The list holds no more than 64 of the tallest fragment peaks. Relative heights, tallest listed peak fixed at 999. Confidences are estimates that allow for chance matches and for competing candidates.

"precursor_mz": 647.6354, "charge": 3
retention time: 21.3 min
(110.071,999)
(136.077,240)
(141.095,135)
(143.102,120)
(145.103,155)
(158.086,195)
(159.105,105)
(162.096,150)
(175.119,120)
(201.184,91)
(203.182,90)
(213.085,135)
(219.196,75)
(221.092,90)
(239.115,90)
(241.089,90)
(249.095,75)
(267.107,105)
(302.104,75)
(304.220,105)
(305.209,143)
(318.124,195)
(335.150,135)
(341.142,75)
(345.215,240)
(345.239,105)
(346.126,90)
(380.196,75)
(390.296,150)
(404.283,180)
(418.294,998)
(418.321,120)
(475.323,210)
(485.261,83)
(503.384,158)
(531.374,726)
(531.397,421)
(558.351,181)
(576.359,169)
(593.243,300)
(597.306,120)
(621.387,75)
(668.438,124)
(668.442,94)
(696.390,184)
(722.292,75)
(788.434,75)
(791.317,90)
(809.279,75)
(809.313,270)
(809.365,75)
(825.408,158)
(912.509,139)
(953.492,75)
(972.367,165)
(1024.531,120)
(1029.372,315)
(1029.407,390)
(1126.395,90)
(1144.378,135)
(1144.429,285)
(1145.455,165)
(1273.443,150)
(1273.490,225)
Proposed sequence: [iTRAQ8plex]-IIHEDGYSEEEC[Carbamidomethyl]R [99%]
PTMs: an iTRAQ 8-plex tag on the N-terminus and carbamidomethylation on C12
Molecular formula: C74[13C]7H125N22[15N]O30S
Share of listed intensity explained: 54%
Bonds covered: 11 of 12
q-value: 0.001
Taxon: Felis catus
Fragment annotation: y1 (175.119), y2 (335.150), y4 (593.243), y5 (722.292), y6 (809.313), y7 (972.367), y8 (1029.407), y9 (1144.429), y10 (1273.443), b1 (418.294), b2 (531.374), b3 (668.438), b5 (912.509), b6(2+) (485.261), y2-NH3 (318.124), y9-H2O (1126.395), a1 (390.296), a2 (503.384), internal-GY (221.092), internal-HE-CO (239.115), internal-HE (267.107), internal-SEE (346.126), internal-IHE (380.196), immonium H (110.071), immonium Y (136.077)

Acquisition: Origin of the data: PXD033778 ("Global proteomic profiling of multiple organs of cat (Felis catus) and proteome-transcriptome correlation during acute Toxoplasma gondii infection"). The sample derives from Felis catus. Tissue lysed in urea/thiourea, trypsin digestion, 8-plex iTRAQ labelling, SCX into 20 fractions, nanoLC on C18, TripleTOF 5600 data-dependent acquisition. Digestion protease: trypsin. Source instrument: TripleTOF 5600.